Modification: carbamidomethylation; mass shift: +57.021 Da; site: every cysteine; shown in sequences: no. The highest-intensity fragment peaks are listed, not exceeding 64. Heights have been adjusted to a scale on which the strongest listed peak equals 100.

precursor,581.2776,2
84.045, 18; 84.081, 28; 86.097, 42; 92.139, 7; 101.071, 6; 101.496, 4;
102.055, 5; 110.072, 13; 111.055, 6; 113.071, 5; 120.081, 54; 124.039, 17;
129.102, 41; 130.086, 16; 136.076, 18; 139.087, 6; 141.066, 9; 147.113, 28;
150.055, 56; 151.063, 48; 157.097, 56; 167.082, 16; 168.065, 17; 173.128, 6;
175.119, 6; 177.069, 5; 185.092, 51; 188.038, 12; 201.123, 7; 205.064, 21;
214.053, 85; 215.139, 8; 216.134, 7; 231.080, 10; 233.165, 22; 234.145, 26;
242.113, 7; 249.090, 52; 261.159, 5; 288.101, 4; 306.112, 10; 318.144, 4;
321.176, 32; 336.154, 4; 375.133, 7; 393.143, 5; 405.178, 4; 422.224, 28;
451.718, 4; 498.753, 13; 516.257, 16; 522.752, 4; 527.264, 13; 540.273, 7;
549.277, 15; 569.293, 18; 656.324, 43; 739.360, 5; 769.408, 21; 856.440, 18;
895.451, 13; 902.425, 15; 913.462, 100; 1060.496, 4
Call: TM(ox)GSLSFTSSK (very strong)
Theoretical neutral mass: 1160.5383 Da; Explained intensity: 58%; Bonds covered: 10 of 10; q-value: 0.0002; From protein: 4-aminobutyrate aminotransferase (COPRO5265_1072, B5Y9D6); Measured neutral mass: 1160.541 Da
Marked peaks:
ion	m/z
immonium K-NH3	84.081
immonium L/I	86.097
immonium F	120.081
y1-H2O	129.102
y1-NH3	130.086
y1	147.113
internal SL-CO	173.128
internal M(ox)G-CO	177.069
b2-CH4SO	185.092
internal SL	201.123
internal M(ox)G	205.064
y2-H2O	216.134
b2-H2O	231.080
y2	234.145
b3-CH4SO	242.113
b2	249.090
b3-H2O	288.101
b3	306.112
internal SFT-H2O	318.144
y3	321.176
internal SFT	336.154
b4-H2O	375.133
b4	393.143
internal M(ox)GSL	405.178
y4	422.224
p-CH4SO^2	549.277
y5	569.293
y6	656.324
y7	769.408
y8	856.440
y9-H2O	895.451
y9	913.462
y10	1060.496

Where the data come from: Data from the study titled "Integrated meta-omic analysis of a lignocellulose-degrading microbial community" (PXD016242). Sample details: organism: SEM1b microbial consortium (Ruminiclostridium thermocellum, Coprothermobacter proteolyticus, Methanothermobacter thermautotrophicus and others); material: cells from culture; medium: spruce cellulose medium; time: 23 h. The sample was digested using trypsin. Run on Q Exactive, fragmented with HCD.